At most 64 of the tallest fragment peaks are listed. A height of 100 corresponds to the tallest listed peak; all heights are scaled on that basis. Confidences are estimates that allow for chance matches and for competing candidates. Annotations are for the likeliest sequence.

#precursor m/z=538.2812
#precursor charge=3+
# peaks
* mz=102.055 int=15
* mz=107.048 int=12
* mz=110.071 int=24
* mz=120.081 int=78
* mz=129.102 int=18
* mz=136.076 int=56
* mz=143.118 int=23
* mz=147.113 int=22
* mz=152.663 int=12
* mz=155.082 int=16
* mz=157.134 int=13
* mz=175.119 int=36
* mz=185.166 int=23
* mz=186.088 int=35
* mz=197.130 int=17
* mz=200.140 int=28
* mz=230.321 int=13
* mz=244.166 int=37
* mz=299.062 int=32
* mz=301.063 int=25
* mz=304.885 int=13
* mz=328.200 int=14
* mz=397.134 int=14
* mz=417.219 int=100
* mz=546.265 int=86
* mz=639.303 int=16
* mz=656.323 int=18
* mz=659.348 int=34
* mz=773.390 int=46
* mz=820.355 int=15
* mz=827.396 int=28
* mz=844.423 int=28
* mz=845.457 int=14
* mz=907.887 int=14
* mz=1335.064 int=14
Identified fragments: y1+ 175.119 | y4+ 417.219 | y5+ 546.265 | y6+ 659.348 | y7+ 773.390 | y8+ 844.423 | b6+ 656.323 | y8-NH3+ 827.396 | b6-NH3+ 639.303 | imm. E 102.055
Possible sequences:
1. QLVEDAIANLENGAR: 0.99
Modified residues: none
Theoretical neutral mass: 1611.8216 Da
Error: +0.1 ppm
Matched intensity: 41%
Cleavages seen: 7 of 14
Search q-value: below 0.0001
Neutral mass: 1611.822 Da

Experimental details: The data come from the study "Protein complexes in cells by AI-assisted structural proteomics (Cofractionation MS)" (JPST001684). The origin of the sample is Bacillus subtilis subsp. subtilis str. 168. Conditions of this sample: strain: 168. Digestion enzyme: trypsin. Source instrument: Q Exactive.